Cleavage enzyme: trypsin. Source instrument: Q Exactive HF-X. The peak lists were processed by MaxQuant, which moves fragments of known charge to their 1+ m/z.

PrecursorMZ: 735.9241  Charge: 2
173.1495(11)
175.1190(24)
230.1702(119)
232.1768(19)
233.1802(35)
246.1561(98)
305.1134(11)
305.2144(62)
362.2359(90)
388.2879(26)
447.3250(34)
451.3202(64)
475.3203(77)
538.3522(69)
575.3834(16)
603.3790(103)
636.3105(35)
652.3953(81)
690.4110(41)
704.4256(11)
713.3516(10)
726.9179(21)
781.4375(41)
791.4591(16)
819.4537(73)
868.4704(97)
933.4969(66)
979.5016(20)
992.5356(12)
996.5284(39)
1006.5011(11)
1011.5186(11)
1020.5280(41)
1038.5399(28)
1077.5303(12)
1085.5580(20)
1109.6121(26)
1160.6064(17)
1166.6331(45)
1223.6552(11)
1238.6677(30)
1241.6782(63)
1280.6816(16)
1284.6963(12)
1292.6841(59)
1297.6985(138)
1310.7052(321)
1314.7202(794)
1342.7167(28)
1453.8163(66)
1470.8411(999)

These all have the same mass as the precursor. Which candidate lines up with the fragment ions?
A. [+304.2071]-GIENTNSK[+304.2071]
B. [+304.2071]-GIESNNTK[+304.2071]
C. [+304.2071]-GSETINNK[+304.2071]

A, i.e. [+304.2071]-GIENTNSK[+304.2071]. Count of matched b and y ions: 10 for A, 6 for B and 4 for C.

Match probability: 99%
Peak assignments:
mz,ion
451.32,y1
538.35,y2
652.40,y3
996.53,y6
1109.61,y7
362.24,b1
475.32,b2
819.45,b5
933.50,b6
1020.53,b7
979.50,y6-NH3
447.33,a2
791.46,a5
992.54,a7
726.92,precursor-H2O²⁺
1470.84,precursor
305.21,cleaved tag